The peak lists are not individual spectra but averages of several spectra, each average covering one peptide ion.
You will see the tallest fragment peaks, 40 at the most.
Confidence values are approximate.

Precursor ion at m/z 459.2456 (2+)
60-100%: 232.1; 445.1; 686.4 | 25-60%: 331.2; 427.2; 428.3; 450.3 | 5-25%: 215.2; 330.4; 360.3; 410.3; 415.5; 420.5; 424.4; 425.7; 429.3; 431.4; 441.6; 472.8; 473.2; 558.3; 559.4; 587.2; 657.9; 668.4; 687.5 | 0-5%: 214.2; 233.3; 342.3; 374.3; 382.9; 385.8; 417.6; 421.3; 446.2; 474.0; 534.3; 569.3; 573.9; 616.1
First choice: Q(-17.03)FTINVGR
P(correct): 99%
Mods: cyclisation to pyroglutamate on Q1 | Elemental formula: C41H64N12O12 | Protein match: Outer-membrane lipoprotein carrier protein (lolA, P61316) | Position in protein: 147-154 | Species: Escherichia coli | Order not shown by the fragments: Q1-F2, G7-R8
Marked peaks: 232.1 -> y2+, 330.4 -> y6++, 331.2 -> y3+, 360.3 -> b3+, 427.2 -> y4-H2O+, 445.1 -> y4+, 446.2 -> y4+ iso1, 450.3 -> parent-H2O++, 473.2 -> b4+, 558.3 -> y5+, 569.3 -> b5-H2O+, 587.2 -> b5+, 668.4 -> b6-H2O+, 686.4 -> b6+, 687.5 -> b6+ iso1

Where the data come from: Species of origin: Escherichia coli. Acquired with CID fragmentation. Fragment tolerance: 0.5 m/z.